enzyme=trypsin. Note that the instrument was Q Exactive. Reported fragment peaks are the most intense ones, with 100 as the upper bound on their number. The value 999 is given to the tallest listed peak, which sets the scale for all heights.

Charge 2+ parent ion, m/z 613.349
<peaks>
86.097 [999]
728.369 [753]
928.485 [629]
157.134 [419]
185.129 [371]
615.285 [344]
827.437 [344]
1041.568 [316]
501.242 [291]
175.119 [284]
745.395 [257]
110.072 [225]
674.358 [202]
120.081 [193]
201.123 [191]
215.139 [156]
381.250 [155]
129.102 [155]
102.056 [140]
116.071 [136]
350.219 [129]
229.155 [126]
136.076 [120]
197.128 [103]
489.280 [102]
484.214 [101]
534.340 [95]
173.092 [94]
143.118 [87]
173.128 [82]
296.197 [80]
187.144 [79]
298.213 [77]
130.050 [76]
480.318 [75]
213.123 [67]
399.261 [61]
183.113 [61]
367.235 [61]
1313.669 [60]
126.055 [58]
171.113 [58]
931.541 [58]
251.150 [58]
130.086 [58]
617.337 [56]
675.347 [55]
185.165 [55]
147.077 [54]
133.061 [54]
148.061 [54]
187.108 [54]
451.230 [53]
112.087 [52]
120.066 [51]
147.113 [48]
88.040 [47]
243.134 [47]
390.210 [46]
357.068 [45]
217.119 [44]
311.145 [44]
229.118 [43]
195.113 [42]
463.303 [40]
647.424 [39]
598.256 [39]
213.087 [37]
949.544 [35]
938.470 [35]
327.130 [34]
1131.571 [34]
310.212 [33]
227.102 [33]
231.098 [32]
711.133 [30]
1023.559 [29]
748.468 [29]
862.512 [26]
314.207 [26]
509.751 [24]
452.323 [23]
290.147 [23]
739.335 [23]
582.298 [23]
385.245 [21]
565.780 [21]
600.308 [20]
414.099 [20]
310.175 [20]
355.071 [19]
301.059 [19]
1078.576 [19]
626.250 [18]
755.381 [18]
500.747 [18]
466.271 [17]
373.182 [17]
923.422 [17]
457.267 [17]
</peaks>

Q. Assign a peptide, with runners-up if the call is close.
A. AILTVLNPNDR (0.99)

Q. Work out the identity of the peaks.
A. imm L/I 86.097 | imm D 88.040 | imm R-NH3 112.087 | a2 157.134 | TV-CO internal 173.128 | y1 175.119 | TV-H2O internal 183.113 | b2 185.129 | LT-CO internal 187.144 | LT-H2O internal 197.128 | TV internal 201.123 | LT internal 215.139 | y2 290.147 | LTV-H2O internal 296.197 | b3 298.213 | LTV internal 314.207 | PND internal 327.130 | b4-H2O 381.250 | b4 399.261 | b5-H2O 480.318 | y4-NH3 484.214 | y4 501.242 | y5-NH3 598.256 | y5 615.285 | y6 728.369 | y7 827.437 | y8 928.485 | y9-H2O 1023.559 | y9 1041.568